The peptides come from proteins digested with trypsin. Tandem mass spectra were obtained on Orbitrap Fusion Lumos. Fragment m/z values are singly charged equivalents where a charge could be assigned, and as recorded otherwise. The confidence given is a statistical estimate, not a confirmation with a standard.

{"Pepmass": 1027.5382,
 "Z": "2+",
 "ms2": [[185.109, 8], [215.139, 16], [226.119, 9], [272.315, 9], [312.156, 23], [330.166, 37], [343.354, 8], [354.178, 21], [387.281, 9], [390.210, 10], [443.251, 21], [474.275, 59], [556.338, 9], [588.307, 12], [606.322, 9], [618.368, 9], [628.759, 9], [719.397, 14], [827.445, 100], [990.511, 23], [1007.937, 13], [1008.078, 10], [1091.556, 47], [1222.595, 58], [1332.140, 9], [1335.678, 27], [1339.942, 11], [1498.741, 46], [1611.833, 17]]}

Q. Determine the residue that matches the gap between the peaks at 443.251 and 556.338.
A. The spacing comes out at 113.087. That corresponds to leucine or isoleucine (L/I), residue mass 113.084.

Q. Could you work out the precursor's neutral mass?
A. Taking the proton mass 1.00728 off the m/z and then multiplying by 2 gives 2053.062 Da.

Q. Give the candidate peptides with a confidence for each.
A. IDTLLYLMTYPQQPMVK (confident, 98%)

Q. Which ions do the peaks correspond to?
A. y7 827.45, y4 474.28, y10 1222.60, y9 1091.56, y12 1498.74, b3 330.17, y11 1335.68, y8 990.51, b3-H2O 312.16, b4 443.25, int PQQ 354.18, y13 1611.83, int TL 215.14, b6 719.40, int PQ 226.12, b5 556.34

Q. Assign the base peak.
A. Identity of m/z 827.445: y7 - the last 7 residues (PQQPMVK), charge 1+.

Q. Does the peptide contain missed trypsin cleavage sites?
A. No missed sites.

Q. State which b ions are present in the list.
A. b3, b4, b5 and b6.